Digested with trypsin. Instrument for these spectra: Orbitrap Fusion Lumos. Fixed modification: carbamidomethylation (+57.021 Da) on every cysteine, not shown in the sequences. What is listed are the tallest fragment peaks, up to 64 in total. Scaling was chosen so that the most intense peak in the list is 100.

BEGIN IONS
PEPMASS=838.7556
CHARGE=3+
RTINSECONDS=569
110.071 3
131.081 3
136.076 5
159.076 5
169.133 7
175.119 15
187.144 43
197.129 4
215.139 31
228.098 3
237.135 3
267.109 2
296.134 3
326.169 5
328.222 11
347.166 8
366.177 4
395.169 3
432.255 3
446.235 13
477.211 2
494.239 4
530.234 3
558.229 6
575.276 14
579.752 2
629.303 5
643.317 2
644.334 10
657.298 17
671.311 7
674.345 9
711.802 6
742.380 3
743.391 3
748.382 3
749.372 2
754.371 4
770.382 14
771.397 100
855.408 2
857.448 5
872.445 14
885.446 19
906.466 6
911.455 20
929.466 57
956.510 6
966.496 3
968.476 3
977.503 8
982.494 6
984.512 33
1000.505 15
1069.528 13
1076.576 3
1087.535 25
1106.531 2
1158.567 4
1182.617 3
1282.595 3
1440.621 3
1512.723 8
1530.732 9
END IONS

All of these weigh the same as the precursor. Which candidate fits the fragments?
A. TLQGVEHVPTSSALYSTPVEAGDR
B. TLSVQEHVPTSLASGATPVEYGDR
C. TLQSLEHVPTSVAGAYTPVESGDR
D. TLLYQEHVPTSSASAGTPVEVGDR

Option D. Series b and y, matched ions: 4 for A, 3 for B, 3 for C and 18 for D.

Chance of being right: 0.99
Peak labels: H immonium = 110.071, int(SA-CO) = 131.081, Y immonium = 136.076, int(SA) = 159.076, y1 = 175.119, a2 = 187.144, b2-H2O = 197.129, b2 = 215.139, int(HV) = 237.135, int(EH) = 267.109, int(PVE) = 326.169, b3 = 328.222, y3 = 347.166, int(EHV) = 366.177, int(QEH) = 395.169, y4 = 446.235, int(YQEH) = 558.229, y5 = 575.276, y6 = 674.345, b6 = 748.382, y7-NH3 = 754.371, y7 = 771.397, a7 = 857.448, y8 = 872.445, b7 = 885.446, y9-H2O = 911.455, y9 = 929.466, b8-H2O = 966.496, y10-H2O = 982.494, b8 = 984.512, y10 = 1000.505, y11-H2O = 1069.528, y11 = 1087.535, y12 = 1158.567, b10 = 1182.617, y16-H2O = 1512.723, y16 = 1530.732